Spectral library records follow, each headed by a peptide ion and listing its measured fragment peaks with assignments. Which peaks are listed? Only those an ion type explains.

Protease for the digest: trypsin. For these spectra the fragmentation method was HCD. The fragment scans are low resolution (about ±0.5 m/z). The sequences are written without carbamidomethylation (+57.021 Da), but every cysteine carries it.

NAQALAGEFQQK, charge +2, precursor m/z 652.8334
- [129.2:878] <y1-H2O>
- [158.2:281] <a2>
- [186.2:469] <b2>
- [314.2:842] <b3>
- [385.3:843] <b4>
- [569.5:319] <b6>
- [736.5:739] <y6>
- [807.6:999] <y7>
- [920.6:445] <y8>
- [991.8:605] <y9>
Confidence: very high

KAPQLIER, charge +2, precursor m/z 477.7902
- [101.2:168] <a1>
- [157.1:96] <y1-H2O>
- [172.1:72] <a2>
- [175.3:182] <y1>
- [183.2:171] <b2-NH3>
- [200.2:113] <b2>
- [304.2:112] <y2>
- [369.4:82] <y6-H2O²⁺>
- [378.4:538] <y6²⁺>
- [417.4:143] <y3>
- [530.4:375] <y4>
- [640.4:72] <y5-H2O>
- [658.5:211] <y5>
- [755.6:999] <y6>
- [756.6:164] <y6+i>
- [826.7:334] <y7>
Confidence: very high

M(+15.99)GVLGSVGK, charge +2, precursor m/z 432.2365
- [120.2:153] <a1>
- [129.2:383] <y1-H2O>
- [147.1:297] <y1>
- [177.1:119] <a2>
- [186.3:153] <y2-H2O>
- [204.3:537] <y2>
- [276.2:179] <a3>
- [303.2:271] <y3>
- [304.2:617] <b3>
- [390.4:153] <y4>
- [429.4:68] <y5-H2O>
- [447.4:764] <y5>
- [560.5:999] <y6>
- [561.5:117] <y6+i>
- [659.5:180] <y7>
- [716.6:172] <y8>
Confidence: very high

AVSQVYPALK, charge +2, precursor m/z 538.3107
- [136.1:168] <immonium Y>
- [143.2:999] <a2>
- [147.2:162] <y1>
- [171.2:310] <b2>
- [230.2:327] <a3>
- [258.3:203] <b3>
- [428.4:713] <y4>
- [429.3:109] <y4+i>
- [453.5:108] <y8²⁺>
- [529.1:801] <parent-H2O²⁺>
- [591.4:652] <y5>
- [592.4:122] <y5+i>
- [648.3:181] <b6>
- [690.6:593] <y6>
- [691.6:143] <y6+i>
- [799.5:632] <b8-NH3>
- [800.6:332] <b8-NH3+i>
- [818.6:175] <y7>
- [905.7:854] <y8>
- [906.7:178] <y8+i>
Confidence: very high

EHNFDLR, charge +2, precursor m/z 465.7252
- [110.1:266] <immonium H>
- [175.2:230] <y1>
- [239.2:56] <a2>
- [249.3:390] <b2-H2O>
- [267.1:270] <b2>
- [288.3:999] <y2>
- [363.2:82] <b3-H2O>
- [381.2:53] <b3>
- [401.4:124] <y6²⁺>
- [403.4:84] <y3>
- [456.6:221] <parent-H2O²⁺>
- [528.4:53] <b4>
- [550.4:167] <y4>
- [664.5:601] <y5>
- [665.5:140] <y5+i>
Confidence: very high